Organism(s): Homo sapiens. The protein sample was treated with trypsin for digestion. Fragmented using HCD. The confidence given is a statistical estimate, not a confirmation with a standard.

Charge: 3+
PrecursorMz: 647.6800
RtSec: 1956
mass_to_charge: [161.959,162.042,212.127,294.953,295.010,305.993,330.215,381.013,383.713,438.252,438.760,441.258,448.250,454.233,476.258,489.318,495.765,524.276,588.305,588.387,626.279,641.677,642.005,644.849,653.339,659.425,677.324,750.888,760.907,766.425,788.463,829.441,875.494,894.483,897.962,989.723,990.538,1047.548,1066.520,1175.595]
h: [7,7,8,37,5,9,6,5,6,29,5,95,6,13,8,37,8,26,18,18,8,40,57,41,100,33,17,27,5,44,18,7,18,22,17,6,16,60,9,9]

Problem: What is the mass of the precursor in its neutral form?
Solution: 1940.018 Da [(m/z − 1.00728) × 3].

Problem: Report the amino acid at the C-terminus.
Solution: Lysine [K].

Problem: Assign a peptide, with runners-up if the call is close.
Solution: RNAVPDIQGDSEAVSVRK
How sure: very high, 99%

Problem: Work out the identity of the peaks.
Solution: b4-H2O²⁺ 212.13, y6²⁺ 330.22, b7²⁺ 383.71, y8²⁺ 438.25, b4 441.26, PDIQ internal 454.23, b9²⁺ 476.26, y4 489.32, y9²⁺ 495.77, y10²⁺ 524.28, y11²⁺ 588.31, y5 588.39, PDIQGD internal 626.28, precursor-H2O³⁺ 641.68, precursor-NH3³⁺ 642.01, y12²⁺ 644.85, b6 653.34, y6 659.43, b13²⁺ 677.32, y14²⁺ 750.89, b7 766.43, y7 788.46, y8 875.49, b8 894.48, b17²⁺ 897.96, y9 990.54, y10 1047.55, b10 1066.52, y11 1175.60

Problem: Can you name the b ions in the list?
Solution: b4, b6, b7, b8, b9, b10, b13 and b17.